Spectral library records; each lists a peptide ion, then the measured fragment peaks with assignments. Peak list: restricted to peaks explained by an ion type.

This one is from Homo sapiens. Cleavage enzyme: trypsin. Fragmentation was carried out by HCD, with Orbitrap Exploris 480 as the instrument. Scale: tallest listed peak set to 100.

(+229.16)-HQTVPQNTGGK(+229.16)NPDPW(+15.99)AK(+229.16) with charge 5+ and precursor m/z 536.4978
110.071 19 imm(H)
198.123 9 internal-PQ-28
213.087 20 internal-PD
226.118 31 internal-PQ
230.170 50 tag ion
248.148 20 b2^2
289.666 64 b3-18^2
298.671 41 b3^2
300.134 13 internal-PW(+15.99)
325.200 10 y3^2
340.161 14 internal-PQN
348.207 18 b4^2
367.229 37 b1
373.722 21 y4^2
376.275 55 y1
447.312 100 y2
460.759 7 b6^2
472.309 12 internal-K(+229.16)N
495.286 27 b2
529.332 7 internal-GK(+229.16)N
568.341 5 a3
578.328 18 b3-18
596.335 64 b3
631.377 44 y3-18
649.388 15 y3
677.392 17 b4-18
684.392 5 internal-K(+229.16)NPD
695.403 76 b4
728.431 19 y4-18
746.439 46 y4
Est. probability: 0.85